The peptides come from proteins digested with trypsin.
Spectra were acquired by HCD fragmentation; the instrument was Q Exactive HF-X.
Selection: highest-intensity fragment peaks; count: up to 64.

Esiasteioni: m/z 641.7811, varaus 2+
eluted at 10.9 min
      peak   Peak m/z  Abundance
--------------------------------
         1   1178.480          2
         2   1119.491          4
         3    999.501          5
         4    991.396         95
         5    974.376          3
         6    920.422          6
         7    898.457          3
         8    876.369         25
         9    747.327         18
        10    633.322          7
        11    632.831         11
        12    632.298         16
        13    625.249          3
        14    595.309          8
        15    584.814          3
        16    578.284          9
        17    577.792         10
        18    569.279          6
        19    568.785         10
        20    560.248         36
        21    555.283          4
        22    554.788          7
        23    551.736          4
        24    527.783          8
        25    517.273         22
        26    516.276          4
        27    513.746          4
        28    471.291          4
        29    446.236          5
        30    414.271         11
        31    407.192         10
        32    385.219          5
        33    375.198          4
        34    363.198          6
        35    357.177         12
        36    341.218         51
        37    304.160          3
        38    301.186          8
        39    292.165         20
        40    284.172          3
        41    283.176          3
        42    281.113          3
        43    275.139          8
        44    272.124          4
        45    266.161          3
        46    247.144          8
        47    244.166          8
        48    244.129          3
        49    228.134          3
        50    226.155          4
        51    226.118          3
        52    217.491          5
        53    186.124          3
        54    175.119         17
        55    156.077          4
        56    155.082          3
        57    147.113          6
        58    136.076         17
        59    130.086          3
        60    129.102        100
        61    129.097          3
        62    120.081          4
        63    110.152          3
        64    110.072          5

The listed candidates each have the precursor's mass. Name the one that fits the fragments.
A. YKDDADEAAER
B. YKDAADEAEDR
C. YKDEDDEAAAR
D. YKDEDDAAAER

D. Compare the matched b and y ions: 10 for A, 8 for B, 10 for C and 13 for D.

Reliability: secure
Peak assignments:
136.076 → immonium Y
175.119 → y(1)
244.129 → int(KD)
272.124 → int(AAE)
275.139 → b(2)-NH3
292.165 → b(2)
304.160 → y(2)
375.198 → y(3)
407.192 → b(3)
446.236 → y(4)
517.273 → y(5)
551.736 → y(10)-NH3++
560.248 → y(10)++
632.298 → y(6)
747.327 → y(7)
876.369 → y(8)
974.376 → y(9)-NH3
991.396 → y(9)
1119.491 → y(10)